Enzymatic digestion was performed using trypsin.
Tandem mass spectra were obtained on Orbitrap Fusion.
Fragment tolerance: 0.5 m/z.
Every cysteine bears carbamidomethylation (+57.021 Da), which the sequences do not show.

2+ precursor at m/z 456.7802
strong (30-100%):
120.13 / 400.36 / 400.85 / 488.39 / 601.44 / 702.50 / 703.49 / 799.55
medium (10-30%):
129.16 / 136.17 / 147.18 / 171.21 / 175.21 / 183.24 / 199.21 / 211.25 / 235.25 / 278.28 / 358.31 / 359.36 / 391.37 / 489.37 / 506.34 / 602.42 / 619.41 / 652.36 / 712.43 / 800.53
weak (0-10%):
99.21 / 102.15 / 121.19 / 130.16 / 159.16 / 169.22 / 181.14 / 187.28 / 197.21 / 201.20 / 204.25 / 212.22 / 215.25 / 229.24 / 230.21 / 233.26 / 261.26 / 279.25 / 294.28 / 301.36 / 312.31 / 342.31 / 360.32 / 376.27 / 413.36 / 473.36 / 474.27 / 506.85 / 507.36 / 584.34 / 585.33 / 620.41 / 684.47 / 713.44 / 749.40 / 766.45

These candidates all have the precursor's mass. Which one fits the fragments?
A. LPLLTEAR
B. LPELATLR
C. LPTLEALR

C

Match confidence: 99%
Peaks accounted for: y1 (175.21) | a2 (183.24) | b2 (211.25) | b3-H2O (294.28) | y5++ (301.36) | b3 (312.31) | y3-NH3 (342.31) | y3 (359.36) | y3 M+1 (360.32) | y7++ (400.36) | y4 (488.39) | y4 M+1 (489.37) | y5-NH3 (584.34) | y5 (601.44) | y5 M+1 (602.42) | y6-H2O (684.47) | y6 (702.50) | y6 M+1 (703.49) | y7 (799.55) | y7 M+1 (800.53)